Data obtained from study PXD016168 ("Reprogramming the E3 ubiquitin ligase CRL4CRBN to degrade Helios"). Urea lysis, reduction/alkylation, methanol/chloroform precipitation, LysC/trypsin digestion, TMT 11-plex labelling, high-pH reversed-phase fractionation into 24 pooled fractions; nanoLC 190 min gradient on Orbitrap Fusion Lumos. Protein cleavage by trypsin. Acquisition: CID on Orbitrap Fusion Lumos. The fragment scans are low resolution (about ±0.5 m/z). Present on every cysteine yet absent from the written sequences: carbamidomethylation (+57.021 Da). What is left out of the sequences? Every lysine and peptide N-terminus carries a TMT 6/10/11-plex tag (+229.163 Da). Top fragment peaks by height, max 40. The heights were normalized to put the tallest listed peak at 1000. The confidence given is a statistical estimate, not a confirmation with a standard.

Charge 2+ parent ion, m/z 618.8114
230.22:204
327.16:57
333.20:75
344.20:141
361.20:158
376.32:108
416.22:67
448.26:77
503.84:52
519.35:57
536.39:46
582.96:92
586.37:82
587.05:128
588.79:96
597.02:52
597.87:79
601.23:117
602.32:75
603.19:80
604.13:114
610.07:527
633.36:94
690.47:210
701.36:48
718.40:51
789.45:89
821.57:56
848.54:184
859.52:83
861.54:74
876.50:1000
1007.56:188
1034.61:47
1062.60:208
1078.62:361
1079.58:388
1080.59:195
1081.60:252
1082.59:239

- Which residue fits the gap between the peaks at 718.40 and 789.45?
  Taking the difference yields 71.05, in agreement with alanine (A), residue mass 71.04.

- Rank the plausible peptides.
  MSANGWWR
Match probability: 0.99

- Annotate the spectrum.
  876.50: y(7)
610.07: precursor-H2O^2
690.47: b(5)
1062.60: b(7)
361.20: y(2) or b(1)
344.20: y(2)-NH3
633.36: b(4)
789.45: y(6)
859.52: b(6)-NH3 or y(7)-NH3
586.37: y(4)-H2O
448.26: b(2)
333.20: a(1)
519.35: b(3)
718.40: y(5)
701.36: y(5)-NH3
1034.61: a(7)

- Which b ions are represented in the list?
  b2, b3, b4, b5 and b7.

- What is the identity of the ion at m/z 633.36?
  The annotation at m/z 633.36 is b(4), which stands for the first 4 residues (MSAN), charge 1+.

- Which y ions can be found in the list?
  y5, y6 and y7.

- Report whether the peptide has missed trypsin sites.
  Missed sites: 0.